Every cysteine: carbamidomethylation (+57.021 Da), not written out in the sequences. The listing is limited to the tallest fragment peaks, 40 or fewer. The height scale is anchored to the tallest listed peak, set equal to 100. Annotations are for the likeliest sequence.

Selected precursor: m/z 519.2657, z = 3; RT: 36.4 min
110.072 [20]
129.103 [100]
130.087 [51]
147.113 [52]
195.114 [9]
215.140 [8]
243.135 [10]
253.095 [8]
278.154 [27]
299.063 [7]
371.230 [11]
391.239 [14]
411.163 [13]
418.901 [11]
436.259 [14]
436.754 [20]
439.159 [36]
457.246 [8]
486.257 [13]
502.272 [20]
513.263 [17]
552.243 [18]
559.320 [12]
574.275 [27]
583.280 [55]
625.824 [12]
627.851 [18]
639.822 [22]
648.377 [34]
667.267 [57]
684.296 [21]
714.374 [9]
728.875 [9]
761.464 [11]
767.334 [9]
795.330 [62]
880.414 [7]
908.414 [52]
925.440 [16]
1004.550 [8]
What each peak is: 110.072 immonium H | 129.103 y1-H2O | 130.087 y1-NH3 | 147.113 y1 | 215.140 internal-EI-CO | 243.135 internal-EI | 253.095 internal-DH | 278.154 y2 | 371.230 internal-LKE | 391.239 y3 | 411.163 a4 | 418.901 y10 3+ | 436.259 y7-H2O 2+ | 436.754 y7-NH3 2+ | 439.159 b4 | 457.246 y11 3+ | 486.257 y12 3+ | 502.272 y4-H2O | 513.263 p-H2O 3+ | 552.243 b5 | 559.320 y9 2+ | 574.275 b10-H2O 2+ | 583.280 b10 2+ | 627.851 y10 2+ | 639.822 b11 2+ | 648.377 y5 | 667.267 b6 | 728.875 y12 2+ | 761.464 y6 | 767.334 a7 | 795.330 b7 | 880.414 a8 | 908.414 b8 | 1004.550 y8
Match: (+42.01)-GSDHLDQLKEIMK [99%]
PTMs: acetylation on the N-terminus; Share of listed intensity explained: 92%; Protein: Mitogen-activated protein kinase 12 (MAPK12, P53778); Location: 228-240; Taxon: Homo sapiens; Observed mass: 1554.775 Da; Order taken from the database: K9-E10

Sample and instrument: The analysed material came from Homo sapiens. enzyme=trypsin. Fragmentation technique: HCD.